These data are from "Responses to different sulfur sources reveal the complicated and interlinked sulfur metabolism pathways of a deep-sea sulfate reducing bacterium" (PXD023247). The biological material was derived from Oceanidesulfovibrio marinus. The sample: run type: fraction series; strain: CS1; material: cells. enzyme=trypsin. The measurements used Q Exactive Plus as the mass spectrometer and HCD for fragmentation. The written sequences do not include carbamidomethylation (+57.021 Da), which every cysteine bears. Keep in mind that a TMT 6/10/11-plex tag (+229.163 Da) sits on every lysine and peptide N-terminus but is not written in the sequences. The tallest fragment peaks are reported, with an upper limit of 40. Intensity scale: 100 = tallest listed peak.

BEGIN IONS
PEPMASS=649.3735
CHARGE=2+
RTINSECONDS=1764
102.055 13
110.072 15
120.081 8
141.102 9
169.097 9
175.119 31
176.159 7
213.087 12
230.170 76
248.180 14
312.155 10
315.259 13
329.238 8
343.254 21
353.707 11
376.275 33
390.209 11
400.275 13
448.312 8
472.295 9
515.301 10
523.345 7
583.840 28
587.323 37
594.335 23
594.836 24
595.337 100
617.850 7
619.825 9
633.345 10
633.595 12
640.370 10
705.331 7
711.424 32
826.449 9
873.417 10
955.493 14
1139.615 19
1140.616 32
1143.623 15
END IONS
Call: IEDSTFK (99%)
Modifications: only the fixed ones
Error: -0.5 ppm
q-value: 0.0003
Peaks accounted for:
mz,ion
102.06,imm. E
120.08,imm. F
230.17,intact tag
315.26,a1
343.25,b1
376.28,y1
472.30,b2
523.35,y2
587.32,b3
640.37,parent-H2O++
711.42,y4
826.45,y5
955.49,y6